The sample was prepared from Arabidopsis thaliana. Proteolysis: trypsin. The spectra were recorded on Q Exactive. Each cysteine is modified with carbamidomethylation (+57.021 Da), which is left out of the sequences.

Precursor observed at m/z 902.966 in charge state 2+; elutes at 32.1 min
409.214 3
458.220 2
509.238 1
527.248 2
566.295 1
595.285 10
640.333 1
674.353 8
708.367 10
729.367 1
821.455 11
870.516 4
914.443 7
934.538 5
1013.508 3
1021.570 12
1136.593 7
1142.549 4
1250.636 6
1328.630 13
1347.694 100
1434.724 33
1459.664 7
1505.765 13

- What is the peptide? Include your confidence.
  AVEASPNDSIILGEYAR
Confidence in the match: 90%
Alternative assignments: none found

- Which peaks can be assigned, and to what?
  409.21: y3, 458.22: b5, 527.25: int PNDSI, 595.29: y5, 640.33: int PNDSII, 674.35: y12++, 708.37: y6, 821.46: y7, 934.54: y8, 1021.57: y9, 1136.59: y10, 1250.64: y11, 1347.69: y12, 1434.72: y13, 1505.77: y14

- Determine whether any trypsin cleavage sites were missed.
  None present.

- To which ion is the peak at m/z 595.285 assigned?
  The m/z 595.285 peak is y5, meaning the last 5 residues (GEYAR), charge 1+.

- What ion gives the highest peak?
  m/z 1347.694: y12, the last 12 residues (PNDSIILGEYAR), charge 1+.

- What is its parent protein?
  Tetratricopeptide repeat (TPR)-like superfamily protein (AN1_LOCUS497, A0A654E862), residues 292 to 308 (shared; other genes: 2).